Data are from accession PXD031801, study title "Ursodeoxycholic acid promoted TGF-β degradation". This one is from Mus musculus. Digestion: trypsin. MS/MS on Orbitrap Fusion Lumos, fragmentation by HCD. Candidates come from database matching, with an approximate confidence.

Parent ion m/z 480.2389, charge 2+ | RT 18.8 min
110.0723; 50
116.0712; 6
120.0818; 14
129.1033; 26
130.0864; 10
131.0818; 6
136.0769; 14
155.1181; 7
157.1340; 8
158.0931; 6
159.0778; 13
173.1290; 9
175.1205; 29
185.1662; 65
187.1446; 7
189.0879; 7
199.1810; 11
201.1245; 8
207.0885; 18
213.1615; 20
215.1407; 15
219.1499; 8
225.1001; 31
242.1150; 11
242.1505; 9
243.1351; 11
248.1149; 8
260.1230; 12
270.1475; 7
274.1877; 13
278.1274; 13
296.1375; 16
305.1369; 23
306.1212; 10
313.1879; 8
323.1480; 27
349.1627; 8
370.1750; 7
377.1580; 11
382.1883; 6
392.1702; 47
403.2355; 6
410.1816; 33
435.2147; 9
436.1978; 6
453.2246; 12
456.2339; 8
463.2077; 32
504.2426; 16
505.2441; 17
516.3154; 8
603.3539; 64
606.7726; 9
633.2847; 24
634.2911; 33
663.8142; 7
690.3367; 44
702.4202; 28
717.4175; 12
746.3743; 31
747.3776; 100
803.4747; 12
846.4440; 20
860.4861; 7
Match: [Acetyl]-AGVSFSGHR (90%)
Modifications: acetylation on the N-terminus
Formula: C41H62N14O13
Precursor error: +1.2 ppm
Intensity explained: 16%
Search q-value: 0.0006
Protein match: Drebrin (Dbn1, Q9QXS6)
Organism: Mus musculus
Neutral mass: 958.463 Da
Order taken from the database: A1-V3, S4-F5, S6-H8
Marked peaks: 110.0723: imm H, 690.3367: y6, 175.1205: y1, 504.2426: b5, 120.0818: imm F, 242.1505: a3, 456.2339: y4, 270.1475: b3, 158.0931: y1-NH3